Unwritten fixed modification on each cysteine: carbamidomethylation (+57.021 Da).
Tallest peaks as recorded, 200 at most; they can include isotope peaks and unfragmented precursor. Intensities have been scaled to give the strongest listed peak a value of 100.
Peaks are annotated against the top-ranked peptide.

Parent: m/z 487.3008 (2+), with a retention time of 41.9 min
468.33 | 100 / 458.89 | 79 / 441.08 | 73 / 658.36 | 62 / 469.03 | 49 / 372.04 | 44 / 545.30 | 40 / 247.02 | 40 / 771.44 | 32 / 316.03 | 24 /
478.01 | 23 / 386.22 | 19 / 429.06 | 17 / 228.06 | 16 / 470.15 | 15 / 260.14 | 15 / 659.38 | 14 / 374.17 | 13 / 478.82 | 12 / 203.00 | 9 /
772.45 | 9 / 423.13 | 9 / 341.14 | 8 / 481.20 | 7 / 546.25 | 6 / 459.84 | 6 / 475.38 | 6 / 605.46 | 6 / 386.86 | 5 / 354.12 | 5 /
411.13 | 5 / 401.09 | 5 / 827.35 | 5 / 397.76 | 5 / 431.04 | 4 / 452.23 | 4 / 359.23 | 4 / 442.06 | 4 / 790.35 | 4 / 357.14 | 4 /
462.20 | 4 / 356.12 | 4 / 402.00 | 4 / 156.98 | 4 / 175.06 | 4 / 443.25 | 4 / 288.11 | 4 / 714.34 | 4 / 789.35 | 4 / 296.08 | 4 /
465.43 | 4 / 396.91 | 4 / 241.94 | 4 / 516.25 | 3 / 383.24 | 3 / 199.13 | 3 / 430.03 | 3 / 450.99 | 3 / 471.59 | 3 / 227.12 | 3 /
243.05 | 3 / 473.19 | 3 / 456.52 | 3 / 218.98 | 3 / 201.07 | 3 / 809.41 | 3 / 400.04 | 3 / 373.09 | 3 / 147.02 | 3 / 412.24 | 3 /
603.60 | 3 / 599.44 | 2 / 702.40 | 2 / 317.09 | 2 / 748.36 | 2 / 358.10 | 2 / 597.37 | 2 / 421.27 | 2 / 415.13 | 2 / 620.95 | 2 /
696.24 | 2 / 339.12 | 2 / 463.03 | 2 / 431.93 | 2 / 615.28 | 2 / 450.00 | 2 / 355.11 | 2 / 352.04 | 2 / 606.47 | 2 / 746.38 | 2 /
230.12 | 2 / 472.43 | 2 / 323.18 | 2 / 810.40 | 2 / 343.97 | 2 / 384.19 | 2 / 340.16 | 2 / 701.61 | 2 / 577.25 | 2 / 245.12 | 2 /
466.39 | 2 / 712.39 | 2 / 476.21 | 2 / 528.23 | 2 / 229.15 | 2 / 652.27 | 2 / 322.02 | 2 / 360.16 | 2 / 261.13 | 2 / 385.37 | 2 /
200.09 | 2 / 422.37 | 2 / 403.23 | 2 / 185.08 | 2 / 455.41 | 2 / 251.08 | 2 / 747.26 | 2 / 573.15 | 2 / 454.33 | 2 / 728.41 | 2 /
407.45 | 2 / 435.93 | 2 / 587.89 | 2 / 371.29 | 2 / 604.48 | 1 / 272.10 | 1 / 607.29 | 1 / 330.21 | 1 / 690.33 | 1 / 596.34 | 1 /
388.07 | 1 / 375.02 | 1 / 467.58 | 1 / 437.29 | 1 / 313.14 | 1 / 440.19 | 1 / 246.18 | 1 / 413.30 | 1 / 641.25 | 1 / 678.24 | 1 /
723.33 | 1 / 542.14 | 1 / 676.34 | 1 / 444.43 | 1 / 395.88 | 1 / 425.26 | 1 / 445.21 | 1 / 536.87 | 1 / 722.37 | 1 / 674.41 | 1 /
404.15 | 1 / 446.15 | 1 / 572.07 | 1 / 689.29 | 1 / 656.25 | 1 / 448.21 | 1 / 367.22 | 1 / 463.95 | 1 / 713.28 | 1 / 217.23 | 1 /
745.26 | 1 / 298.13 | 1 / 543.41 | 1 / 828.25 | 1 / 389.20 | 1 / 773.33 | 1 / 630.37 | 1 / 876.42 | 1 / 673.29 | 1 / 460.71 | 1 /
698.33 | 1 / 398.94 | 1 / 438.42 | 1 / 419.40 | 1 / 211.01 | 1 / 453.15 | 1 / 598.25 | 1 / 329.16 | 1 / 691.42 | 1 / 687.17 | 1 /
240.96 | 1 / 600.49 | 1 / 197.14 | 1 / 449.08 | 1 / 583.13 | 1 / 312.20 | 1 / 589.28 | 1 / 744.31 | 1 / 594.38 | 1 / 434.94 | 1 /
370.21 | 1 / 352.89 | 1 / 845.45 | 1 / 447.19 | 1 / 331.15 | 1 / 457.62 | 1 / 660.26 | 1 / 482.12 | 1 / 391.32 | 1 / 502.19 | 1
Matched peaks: 147.02: y1 +K, 260.14: y2 +I, 359.23: y3 +V, 545.30: y5 +SV, 658.36: y6 +I, 771.44: y7 +I, 386.22: y7^2, 203.00: b2 +SD, 316.03: b3 +I, 429.06: b4 +I, 516.25: b5 +S, 615.28: b6 +V, 714.34: b7 +V, 827.35: b8 +I, 341.14: y3-H2O, 411.13: b4-H2O, 809.41: b8-H2O, 175.06: a2, 288.11: a3, 478.01: precursor-H2O^2, 430.03: b4 isotope, 546.25: y5 isotope, 659.38: y6 isotope, 772.45: y7 isotope, 828.25: b8 isotope
Top candidate: SDIISVVIK
Estimated confidence: 0.99
Other contenders: none close
Molecular formula: C44H80N10O14; Mass error: +1.5 ppm; Matched intensity: 29%; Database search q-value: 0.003; Neutral mass: 972.587 Da; Order not fixed by the main ion series: S1-D2

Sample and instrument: Conditions of this sample: run type: standard; material: synthetic tryptic peptide pool. Mass spectrometer Orbitrap Fusion ETD, fragmentation CID. Fragments were measured at unit resolution, so match them within 0.5 m/z. Source: synthetic peptides.